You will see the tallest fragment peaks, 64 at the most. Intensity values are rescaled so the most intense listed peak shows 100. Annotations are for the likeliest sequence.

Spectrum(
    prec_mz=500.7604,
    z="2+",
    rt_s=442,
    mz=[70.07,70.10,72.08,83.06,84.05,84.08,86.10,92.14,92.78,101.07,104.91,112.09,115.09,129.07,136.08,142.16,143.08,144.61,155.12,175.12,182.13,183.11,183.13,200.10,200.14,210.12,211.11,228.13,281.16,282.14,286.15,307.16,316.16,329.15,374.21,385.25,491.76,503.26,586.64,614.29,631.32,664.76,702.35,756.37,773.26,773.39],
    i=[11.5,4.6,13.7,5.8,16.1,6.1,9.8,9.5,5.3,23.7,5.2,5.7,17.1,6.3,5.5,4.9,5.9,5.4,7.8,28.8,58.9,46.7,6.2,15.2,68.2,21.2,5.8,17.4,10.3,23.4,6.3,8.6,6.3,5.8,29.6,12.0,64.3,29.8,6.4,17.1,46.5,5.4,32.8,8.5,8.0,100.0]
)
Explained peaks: [(175.12, "y1 +R"), (374.21, "y3 +AQ"), (503.26, "y4 +E"), (631.32, "y5 +Q"), (316.16, "y5 2+"), (702.35, "y6 +A"), (773.39, "y7 +A"), (228.13, "b2 +QV"), (286.15, "y2-NH3"), (614.29, "y5-NH3"), (307.16, "y5-H2O 2+"), (210.12, "b2-H2O"), (211.11, "b2-NH3"), (281.16, "b3-H2O"), (282.14, "b3-NH3"), (101.07, "a1"), (200.14, "a2"), (491.76, "p-H2O 2+"), (115.09, "int. AA-CO"), (143.08, "int. AA"), (200.10, "int. AQ"), (329.15, "int. AQE"), (72.08, "immonium V"), (84.05, "immonium E-H2O"), (112.09, "immonium R-NH3")]
Proposed peptides: {"QVAAQEAQR": "good"}
PTMs: none; Chemical formula: C40H69N15O15; Error: -3.5 ppm; Share of listed intensity explained: 72%; Precursor neutral mass: 999.506 Da; Residues the ladder does not order: Q1-V2, A7-Q8

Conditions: The digestion used trypsin. Spectra were acquired by HCD fragmentation.